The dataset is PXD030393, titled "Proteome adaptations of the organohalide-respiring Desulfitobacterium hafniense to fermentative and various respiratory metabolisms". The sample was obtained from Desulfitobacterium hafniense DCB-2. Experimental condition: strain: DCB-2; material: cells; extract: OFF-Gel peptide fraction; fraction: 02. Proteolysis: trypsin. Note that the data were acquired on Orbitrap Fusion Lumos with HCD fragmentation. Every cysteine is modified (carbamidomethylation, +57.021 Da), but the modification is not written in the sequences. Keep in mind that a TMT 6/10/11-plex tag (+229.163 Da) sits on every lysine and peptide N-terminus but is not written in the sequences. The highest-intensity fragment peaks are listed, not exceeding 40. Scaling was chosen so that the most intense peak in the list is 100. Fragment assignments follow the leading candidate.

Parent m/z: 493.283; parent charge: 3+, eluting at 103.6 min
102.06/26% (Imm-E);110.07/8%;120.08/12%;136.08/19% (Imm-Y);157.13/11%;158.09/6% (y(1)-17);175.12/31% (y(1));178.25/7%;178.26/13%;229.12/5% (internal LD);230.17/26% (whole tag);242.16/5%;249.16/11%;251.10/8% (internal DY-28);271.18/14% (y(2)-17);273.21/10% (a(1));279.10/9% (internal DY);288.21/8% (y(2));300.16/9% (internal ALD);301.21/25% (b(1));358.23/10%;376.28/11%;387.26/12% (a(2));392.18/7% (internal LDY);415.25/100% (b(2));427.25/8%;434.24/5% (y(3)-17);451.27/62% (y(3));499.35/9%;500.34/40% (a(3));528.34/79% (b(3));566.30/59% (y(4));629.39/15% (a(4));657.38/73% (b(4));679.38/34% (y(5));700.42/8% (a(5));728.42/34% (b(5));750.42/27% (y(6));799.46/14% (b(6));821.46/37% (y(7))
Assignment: ANLEAALDYIR, 99%
Elemental formula: C63[13C]4H109N16[15N]O20
Calculated monoisotopic mass: 1476.8139 Da
Explained intensity: 88%
Source protein: Lysine 2,3-aminomutase YodO family protein (Dhaf_1337, B8G275)
Residues: 193-203
Precursor neutral mass: 1476.827 Da
Residues whose order the peaks leave open: none